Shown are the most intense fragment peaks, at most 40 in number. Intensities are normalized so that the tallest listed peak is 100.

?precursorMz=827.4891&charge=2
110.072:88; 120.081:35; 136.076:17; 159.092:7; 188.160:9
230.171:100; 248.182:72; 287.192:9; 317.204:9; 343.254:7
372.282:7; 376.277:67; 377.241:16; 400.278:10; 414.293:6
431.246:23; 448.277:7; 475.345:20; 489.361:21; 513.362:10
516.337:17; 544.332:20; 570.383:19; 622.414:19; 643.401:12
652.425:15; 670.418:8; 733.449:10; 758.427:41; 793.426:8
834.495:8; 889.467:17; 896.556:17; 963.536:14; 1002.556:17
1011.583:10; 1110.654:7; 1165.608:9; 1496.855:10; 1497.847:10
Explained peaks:
ion	m/z
y1	376.277
y2	489.361
y3	652.425
y5	896.556
y6	1011.583
y7	1110.654
b1	317.204
b2	431.246
b3	544.332
b4	643.401
b5	758.427
b6	889.467
b7	1002.556
b8	1165.608
a3	516.337
imm(Y)	136.076
whole tag	230.171
Interpretation: [+229.1629]-SNIVDMLYLK[+229.1629]
Estimated confidence: 0.99
Also possible: -
Formula: C70[13C]8H130N14[15N]2O20S; Precursor error: +3.6 ppm; Intensity explained: 51%; Residues whose order the peaks leave open: none

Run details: The sample derives from Homo sapiens. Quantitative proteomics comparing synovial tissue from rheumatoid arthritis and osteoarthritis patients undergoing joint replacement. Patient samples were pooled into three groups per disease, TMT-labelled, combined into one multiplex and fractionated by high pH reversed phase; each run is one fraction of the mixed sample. Conditions of this sample: run type: fraction series; material: synovial tissue; mixed groups: rheumatoid arthritis pools and osteoarthritis pools; extract: high pH reversed-phase peptide fraction. The peptides result from digestion with trypsin. Mass spectrometer Q Exactive, fragmentation HCD.